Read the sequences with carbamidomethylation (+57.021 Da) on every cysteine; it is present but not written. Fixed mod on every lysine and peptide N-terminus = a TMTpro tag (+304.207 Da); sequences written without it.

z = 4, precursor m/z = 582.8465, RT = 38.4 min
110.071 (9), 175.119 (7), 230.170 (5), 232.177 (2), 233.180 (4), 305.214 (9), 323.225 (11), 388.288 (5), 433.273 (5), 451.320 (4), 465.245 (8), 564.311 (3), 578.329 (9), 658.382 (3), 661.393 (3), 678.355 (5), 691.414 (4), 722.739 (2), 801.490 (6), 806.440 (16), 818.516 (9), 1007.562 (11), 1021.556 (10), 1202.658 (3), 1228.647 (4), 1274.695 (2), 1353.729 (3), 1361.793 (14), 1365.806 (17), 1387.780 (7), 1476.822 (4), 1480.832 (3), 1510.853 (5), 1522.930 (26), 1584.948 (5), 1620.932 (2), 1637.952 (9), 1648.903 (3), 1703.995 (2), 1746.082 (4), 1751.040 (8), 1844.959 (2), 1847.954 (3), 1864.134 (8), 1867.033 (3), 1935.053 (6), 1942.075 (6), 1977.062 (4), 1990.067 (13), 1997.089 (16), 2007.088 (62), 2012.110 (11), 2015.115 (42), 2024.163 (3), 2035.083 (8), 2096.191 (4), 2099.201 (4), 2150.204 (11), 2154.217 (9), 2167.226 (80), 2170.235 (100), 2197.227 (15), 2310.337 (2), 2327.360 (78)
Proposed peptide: CLLDSNAKPNKR - very high, 99%
Mods: only the fixed ones
Molecular formula: C82[13C]21H177N23[15N]6O28S
Explained intensity: 17%
Bonds covered: 6 of 11
Precursor neutral mass: 2327.357 Da
Order taken from the database: S5-K8, P9-K11
Peak assignments: 175.119 (y1); 818.516 (y4); 1522.930 (y8); 1637.952 (y9); 1751.040 (y10); 1864.134 (y11); 465.245 (b1); 578.329 (b2); 691.414 (b3); 806.440 (b4); 1510.853 (b8); 801.490 (y4-17); 1620.932 (y9-17); 305.214 (cleaved tag)

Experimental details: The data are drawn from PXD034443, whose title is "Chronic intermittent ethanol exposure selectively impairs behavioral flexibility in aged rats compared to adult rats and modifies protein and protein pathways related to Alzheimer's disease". Derived from Rattus norvegicus. Recorded for this sample: material: hippocampus; time: aged (70 weeks old at start); tmt mix: ethanol gavage and water gavage rats; fraction: 18. Peptides were generated by digestion with trypsin. Spectrometer: Q Exactive HF.